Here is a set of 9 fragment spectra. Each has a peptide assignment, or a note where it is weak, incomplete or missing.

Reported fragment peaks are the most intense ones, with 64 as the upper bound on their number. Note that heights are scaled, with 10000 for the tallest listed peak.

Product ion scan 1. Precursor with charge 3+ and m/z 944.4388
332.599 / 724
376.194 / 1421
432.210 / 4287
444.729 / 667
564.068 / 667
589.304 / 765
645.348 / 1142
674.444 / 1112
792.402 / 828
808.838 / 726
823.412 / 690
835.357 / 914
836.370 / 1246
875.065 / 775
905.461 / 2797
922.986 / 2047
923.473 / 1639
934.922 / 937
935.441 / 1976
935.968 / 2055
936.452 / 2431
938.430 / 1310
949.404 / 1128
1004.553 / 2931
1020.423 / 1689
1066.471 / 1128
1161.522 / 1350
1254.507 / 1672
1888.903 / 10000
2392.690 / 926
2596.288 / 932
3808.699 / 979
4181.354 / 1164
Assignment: QLHDVAQLVVNASNSSM(ox)ANSDEQSNR via the M+1 peak
Confidence: fairly confident, 85%
Other candidates: -
Mods: oxidation on M17; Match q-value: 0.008
Ion assignments: y3 = 376.194; b8-17(2+) = 444.729; b7 = 792.402; b16-18(2+) = 823.412; y7 = 835.357; parent-17(3+) = 938.430; y8 = 949.404; b9 = 1004.553; y9 = 1020.423; y11 = 1254.507

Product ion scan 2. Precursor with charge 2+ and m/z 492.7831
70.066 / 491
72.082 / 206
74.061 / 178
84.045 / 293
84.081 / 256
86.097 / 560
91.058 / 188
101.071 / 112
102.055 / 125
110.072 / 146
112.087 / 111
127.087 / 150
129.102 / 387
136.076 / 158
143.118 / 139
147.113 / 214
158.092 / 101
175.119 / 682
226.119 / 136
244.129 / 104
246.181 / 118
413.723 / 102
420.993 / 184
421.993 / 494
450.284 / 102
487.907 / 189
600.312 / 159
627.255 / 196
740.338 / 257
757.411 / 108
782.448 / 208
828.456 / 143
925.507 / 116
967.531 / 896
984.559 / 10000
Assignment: RAVE(cam)SPLR
Confidence: doubtful, 35%
Other candidates: -
Ion assignments: imm(P) = 70.066; imm(V) = 72.082; imm(L/I) = 86.097; imm(R-17) = 112.087; y1-17 = 158.092; y1 = 175.119; b5 = 600.312; y6 = 757.411; y7 = 828.456; parent = 984.559

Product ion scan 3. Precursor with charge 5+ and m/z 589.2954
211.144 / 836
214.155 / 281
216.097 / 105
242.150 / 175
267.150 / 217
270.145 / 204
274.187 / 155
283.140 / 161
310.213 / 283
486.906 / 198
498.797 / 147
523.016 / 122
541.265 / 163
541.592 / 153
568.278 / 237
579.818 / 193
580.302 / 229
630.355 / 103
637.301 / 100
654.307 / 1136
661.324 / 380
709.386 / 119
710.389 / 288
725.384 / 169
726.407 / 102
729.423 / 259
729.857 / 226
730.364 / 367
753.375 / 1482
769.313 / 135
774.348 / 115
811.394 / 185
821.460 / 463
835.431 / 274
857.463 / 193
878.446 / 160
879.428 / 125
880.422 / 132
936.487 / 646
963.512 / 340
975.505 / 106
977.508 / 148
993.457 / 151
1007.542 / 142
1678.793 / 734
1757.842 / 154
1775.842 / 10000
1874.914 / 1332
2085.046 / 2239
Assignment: (cam)-ALMEEAGVPLVPGYHGEAQDLETFRR
Confidence: doubtful, 30%
Other candidates: -
Ion assignments: int. PL = 211.144; a2 = 214.155; b2 = 242.150; int. VPL = 310.213; y12(3+) = 486.906; y13(3+) = 541.265; y11(2+) = 661.324; y12(2+) = 729.857; y12(2+) M+1 = 730.364; y6 = 821.460; y15-18(2+) = 879.428; y7 = 936.487; y15-18 = 1757.842; y15 = 1775.842; y16 = 1874.914; y18 = 2085.046

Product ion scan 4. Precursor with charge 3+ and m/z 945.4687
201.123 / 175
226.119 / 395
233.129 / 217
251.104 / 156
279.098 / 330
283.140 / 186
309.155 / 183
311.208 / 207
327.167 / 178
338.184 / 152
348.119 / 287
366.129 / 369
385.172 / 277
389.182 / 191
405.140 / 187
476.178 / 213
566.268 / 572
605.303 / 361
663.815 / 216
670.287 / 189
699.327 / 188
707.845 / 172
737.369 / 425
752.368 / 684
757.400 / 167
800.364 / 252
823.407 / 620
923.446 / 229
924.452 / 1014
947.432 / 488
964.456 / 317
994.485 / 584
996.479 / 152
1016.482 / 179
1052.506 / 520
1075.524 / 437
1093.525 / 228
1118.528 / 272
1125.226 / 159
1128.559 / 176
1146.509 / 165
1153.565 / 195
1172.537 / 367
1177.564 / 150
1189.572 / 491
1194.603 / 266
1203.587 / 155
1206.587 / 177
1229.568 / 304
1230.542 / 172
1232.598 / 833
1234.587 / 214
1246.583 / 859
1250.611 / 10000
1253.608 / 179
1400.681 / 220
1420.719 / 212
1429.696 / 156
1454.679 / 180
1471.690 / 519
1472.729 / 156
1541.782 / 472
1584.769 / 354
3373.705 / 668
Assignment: DEAVHTFFK(carb)AGPAGIPTQTAFSQNTR
Confidence: fairly confident, 90%
Other candidates: -
Mods: carbamylation on K9; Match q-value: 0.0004
Ion assignments: int. AGP = 226.119; int. GPAG = 283.140; int. PTQ-18 = 309.155; int. PTQ = 327.167; int. VHT = 338.184; y5 = 605.303; b12-17(2+) = 663.815; b13-17(2+) = 699.327; b13(2+) = 707.845; y14-18(2+) = 737.369; y6 = 752.368; b7 = 800.364; y7 = 823.407; y8 = 924.452; b8 = 947.432; y9 = 1052.506; b9 = 1118.528; y10 = 1153.565; b10-17 = 1172.537; b10 = 1189.572; b11-17 = 1229.568; y11-18 = 1232.598; b11 = 1246.583; y11 = 1250.611; y13 = 1420.719; b14-17 = 1454.679; b14 = 1471.690; b15 = 1584.769

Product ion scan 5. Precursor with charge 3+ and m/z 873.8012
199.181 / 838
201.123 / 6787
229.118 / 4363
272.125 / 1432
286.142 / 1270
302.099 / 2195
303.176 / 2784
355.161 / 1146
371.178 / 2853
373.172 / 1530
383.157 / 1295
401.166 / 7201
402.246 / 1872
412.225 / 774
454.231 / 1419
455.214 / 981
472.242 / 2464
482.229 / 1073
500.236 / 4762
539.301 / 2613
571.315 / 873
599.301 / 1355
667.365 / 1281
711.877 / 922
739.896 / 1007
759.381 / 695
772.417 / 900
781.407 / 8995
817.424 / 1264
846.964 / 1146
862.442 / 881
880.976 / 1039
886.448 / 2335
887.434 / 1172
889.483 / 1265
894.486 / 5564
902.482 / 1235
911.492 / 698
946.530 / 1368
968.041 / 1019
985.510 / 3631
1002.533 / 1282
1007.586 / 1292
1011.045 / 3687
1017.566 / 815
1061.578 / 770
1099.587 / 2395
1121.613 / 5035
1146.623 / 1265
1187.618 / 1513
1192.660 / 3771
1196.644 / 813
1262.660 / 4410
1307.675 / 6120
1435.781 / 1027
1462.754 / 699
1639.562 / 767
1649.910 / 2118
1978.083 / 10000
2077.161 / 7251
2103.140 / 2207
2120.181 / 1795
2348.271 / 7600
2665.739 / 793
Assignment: VEGDVVSLQTLK(carb)DANLINQHVQR
Confidence: leaning, 75%
Other candidates: -
Ion assignments: a2 = 201.123; b2 = 229.118; int. GDV = 272.125; b3 = 286.142; int. EGD = 302.099; y2 = 303.176; a4 = 373.172; b4-18 = 383.157; b4 = 401.166; y3 = 402.246; a5 = 472.242; b5-18 = 482.229; b5 = 500.236; y4 = 539.301; b6 = 599.301; y5 = 667.365; y12(2+) = 739.896; y6 = 781.407; y14(2+) = 846.964; y7 = 894.486; y15-17(2+) = 902.482; b17-17(2+) = 911.492; y17-17(2+) = 1002.533; y8 = 1007.586; y17(2+) = 1011.045; y9 = 1121.613; y21-17(2+) = 1187.618; y10 = 1192.660; y11 = 1307.675; y18-17 = 2103.140; y18 = 2120.181

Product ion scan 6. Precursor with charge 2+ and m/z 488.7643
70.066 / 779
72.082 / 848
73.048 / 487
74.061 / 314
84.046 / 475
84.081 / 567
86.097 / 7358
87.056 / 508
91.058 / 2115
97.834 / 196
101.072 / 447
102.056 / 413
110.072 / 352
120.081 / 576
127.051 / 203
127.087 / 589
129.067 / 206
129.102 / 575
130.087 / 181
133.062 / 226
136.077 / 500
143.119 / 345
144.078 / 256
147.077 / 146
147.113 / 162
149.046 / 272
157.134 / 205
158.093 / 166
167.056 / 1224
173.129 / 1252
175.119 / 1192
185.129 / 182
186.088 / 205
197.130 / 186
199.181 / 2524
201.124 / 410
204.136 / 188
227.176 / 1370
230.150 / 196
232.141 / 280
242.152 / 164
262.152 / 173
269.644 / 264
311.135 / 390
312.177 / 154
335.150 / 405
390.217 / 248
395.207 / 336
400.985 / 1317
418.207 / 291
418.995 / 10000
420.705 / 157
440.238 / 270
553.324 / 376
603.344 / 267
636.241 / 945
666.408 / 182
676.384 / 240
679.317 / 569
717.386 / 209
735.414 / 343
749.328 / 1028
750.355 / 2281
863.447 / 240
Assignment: ILANFAD(cam)R
Confidence: leaning, 70%
Other candidates: -
Ion assignments: imm(L/I) = 86.097; imm(N) = 87.056; imm(F) = 120.081; y1-17 = 158.093; y1 = 175.119; a2 = 199.181; b2 = 227.176; y3 = 418.207; y5 = 679.317; y6 = 750.355; y7 = 863.447

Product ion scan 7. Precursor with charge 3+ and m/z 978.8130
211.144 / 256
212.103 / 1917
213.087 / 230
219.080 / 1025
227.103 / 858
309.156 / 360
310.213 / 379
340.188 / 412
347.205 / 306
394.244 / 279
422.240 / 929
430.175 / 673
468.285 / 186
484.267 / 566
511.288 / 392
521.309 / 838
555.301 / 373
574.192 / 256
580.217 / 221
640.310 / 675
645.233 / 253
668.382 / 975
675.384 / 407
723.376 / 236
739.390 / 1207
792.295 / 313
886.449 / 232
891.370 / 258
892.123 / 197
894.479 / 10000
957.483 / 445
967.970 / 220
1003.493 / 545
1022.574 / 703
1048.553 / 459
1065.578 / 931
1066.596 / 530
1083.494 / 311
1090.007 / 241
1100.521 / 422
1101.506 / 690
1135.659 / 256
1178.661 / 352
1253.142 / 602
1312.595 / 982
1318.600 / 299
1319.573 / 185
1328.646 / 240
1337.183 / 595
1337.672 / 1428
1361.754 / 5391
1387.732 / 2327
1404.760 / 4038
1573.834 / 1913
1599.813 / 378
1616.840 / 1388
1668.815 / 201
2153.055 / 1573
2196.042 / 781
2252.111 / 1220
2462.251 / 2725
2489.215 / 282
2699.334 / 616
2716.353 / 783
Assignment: M(ox)APNPIVFAC(cam)SNPDPEIK(carb)PELAHATR
Confidence: fairly confident, 90%
Other candidates: -
Mods: oxidation on M1, carbamidomethylation on C10 and carbamylation on K18; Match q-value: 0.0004
Ion assignments: int. PI = 211.144; int. PN = 212.103; int. PD = 213.087; b2 = 219.080; int. PE = 227.103; int. PNP = 309.156; int. PIV = 310.213; int. PEI = 340.188; y3 = 347.205; int. PNPI = 422.240; b4 = 430.175; y4 = 484.267; int. PEIK(carb) = 511.288; int. PNPIV = 521.309; y5 = 555.301; b6 = 640.310; y6 = 668.382; b7-64 = 675.384; b7 = 739.390; b8 = 886.449; y8 = 894.479; b9 = 957.483; y9-17 = 1048.553; y9 = 1065.578; y19-17(2+) = 1090.007; y10 = 1178.661; y22(2+) = 1253.142; b12 = 1318.600; y12-17 = 1387.732; y12 = 1404.760; y14-17 = 1599.813; y14 = 1616.840; y19 = 2196.042; y24-17 = 2699.334; y24 = 2716.353

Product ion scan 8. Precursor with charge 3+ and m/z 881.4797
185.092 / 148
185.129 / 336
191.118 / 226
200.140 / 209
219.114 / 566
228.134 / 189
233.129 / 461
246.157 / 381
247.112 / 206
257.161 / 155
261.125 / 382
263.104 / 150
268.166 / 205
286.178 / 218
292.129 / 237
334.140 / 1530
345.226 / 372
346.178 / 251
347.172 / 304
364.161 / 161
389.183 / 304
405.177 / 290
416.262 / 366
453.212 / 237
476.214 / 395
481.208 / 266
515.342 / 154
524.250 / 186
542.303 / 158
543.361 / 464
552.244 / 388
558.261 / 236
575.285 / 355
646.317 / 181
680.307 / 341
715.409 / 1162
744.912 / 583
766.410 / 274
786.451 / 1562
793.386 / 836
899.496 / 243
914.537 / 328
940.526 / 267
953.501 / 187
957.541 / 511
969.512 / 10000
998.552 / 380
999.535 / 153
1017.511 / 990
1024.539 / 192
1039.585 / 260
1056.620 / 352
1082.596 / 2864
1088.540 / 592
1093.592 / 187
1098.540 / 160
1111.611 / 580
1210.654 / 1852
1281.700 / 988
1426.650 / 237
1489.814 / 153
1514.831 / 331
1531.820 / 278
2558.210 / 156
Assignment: AITVNGQTVNIPSYQVK(carb)AGDVVAVR
Confidence: tentative, 40%
Other candidates: -
Ion assignments: b2 = 185.129; y2-17 = 257.161; b3-18 = 268.166; b3 = 286.178; y3 = 345.226; y5 = 543.361; y7 = 715.409; y14(2+) = 766.410; y8 = 786.451; y9-17 = 940.526; y9 = 957.541; y10-17 = 1039.585; y10 = 1056.620; b11-18 = 1093.592; b11 = 1111.611; y14 = 1531.820

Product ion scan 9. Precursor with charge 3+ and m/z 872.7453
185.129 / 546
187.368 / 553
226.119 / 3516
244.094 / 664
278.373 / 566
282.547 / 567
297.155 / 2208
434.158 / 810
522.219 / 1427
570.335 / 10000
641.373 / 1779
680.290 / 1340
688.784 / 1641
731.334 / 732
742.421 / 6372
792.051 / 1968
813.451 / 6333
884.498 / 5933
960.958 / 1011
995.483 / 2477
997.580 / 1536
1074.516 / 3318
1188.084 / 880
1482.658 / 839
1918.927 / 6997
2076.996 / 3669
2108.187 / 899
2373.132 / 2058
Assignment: ENPQASAPQAADSSQDLAATAPGQLR with a sodium ion in place of a proton (+21.982 Da); the site is not settled
Confidence: tentative, 40%
Other candidates: -
Ion assignments: int. LA = 185.129; int. PQ = 226.119; b2 = 244.094; int. PQA = 297.155; y5 = 570.335; y6 = 641.373; y7 = 742.421; y8 = 813.451; y9 = 884.498; y20(2+) = 995.483; y10 = 997.580; y22(2+) = 1074.516; y19 = 1918.927; y21 = 2076.996; y24 = 2373.132

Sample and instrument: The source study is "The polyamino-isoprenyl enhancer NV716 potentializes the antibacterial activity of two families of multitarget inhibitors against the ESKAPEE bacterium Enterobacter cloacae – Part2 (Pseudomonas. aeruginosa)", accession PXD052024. This one is from Pseudomonas aeruginosa BWHPSA046. Target proteins of the cyclophostin/cyclipostin analog inhibitor probe CyC32yne were captured from a total lysate of Pseudomonas aeruginosa PAO1 by click-chemistry activity-based protein profiling. Probe-treated lysate was compared with a DMSO control lysate by label-free proteomics. enzyme=trypsin. Which instrument? Q Exactive Plus. Fragments with a clear isotope pattern were recalculated as singly charged ions.